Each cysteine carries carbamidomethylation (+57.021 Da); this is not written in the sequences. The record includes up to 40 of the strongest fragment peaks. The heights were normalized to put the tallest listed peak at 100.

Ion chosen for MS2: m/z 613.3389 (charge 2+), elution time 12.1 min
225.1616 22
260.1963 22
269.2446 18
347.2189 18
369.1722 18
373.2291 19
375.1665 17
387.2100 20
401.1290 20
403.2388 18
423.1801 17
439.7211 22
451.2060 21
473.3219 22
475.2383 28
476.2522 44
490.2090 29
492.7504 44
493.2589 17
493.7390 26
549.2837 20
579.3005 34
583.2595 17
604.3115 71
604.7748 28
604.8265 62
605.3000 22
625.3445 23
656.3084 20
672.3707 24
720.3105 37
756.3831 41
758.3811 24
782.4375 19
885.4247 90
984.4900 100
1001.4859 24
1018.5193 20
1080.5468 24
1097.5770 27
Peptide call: KIVEMAHAAGAK
ID confidence: almost certain
Mods: none | Theoretical neutral mass: 1224.6649 Da | Intensity explained: 44% | Cleavages seen: 7 of 11 | Precursor neutral mass: 1224.663 Da
Annotated peaks: {"225.1616": "b2-NH3", "476.2522": "b9++", "492.7504": "y10++", "549.2837": "y11++", "604.8265": "p-NH3++", "625.3445": "y7", "672.3707": "b6", "756.3831": "y8", "885.4247": "y9", "984.4900": "y10", "1080.5468": "y11-NH3", "1097.5770": "y11"}

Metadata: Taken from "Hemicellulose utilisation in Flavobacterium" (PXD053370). Sample species: Flavobacterium sp. F52. Recorded for this sample: strain: DSM2064 (UW101); material: whole cells; medium: minimal A medium with xyloglucan. The protease used was trypsin. Measurements were performed with Orbitrap Fusion as the instrument.